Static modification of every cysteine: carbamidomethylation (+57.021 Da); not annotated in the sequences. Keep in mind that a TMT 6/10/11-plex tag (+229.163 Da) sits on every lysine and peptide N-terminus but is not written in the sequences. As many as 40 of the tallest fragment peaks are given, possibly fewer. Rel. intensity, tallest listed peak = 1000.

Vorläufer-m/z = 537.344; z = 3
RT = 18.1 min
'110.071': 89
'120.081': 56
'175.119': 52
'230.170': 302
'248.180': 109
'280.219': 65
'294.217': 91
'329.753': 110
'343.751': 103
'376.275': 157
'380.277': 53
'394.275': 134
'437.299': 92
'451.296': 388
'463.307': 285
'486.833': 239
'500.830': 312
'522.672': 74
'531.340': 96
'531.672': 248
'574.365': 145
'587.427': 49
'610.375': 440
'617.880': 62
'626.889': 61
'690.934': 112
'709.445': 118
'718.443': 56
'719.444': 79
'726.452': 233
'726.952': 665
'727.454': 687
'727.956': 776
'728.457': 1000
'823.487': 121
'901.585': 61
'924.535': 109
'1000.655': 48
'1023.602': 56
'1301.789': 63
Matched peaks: 376.275 (y1 +K), 463.307 (y2 +S), 610.375 (y3 +F), 709.445 (y4 +V), 823.487 (y5 +N), 924.535 (y6 +T), 1023.602 (y7 +V), 587.427 (b1 +K), 294.217 (b1(2+)), 343.751 (b2(2+) +V), 394.275 (b3(2+) +T), 901.585 (b4 +N), 451.296 (b4(2+)), 1000.655 (b5 +V), 500.830 (b5(2+)), 574.365 (b6(2+) +F), 617.880 (b7(2+) +S), 531.340 (precursor-H2O(3+)), 531.672 (precursor-NH3(3+)), 120.081 (imm F), 230.170 (whole tag)
Peptide candidates:
- KVTNVFSK	99%
Calculated monoisotopic mass: 1609.0172 Da
Neutral mass: 1609.010 Da

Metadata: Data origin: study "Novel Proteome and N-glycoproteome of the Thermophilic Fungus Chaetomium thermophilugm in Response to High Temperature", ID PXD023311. The origin of the sample is Thermochaetoides thermophila. Sample conditions: strain: CGMCC 3.17990; material: mycelium; medium: CCM medium; time: 3 days growth; temperature: 30, 50 and 55 °C mixed in one TMT set; fraction: 18. The proteins underwent trypsin digestion. MS instrument: Q Exactive Plus | fragmentation: HCD.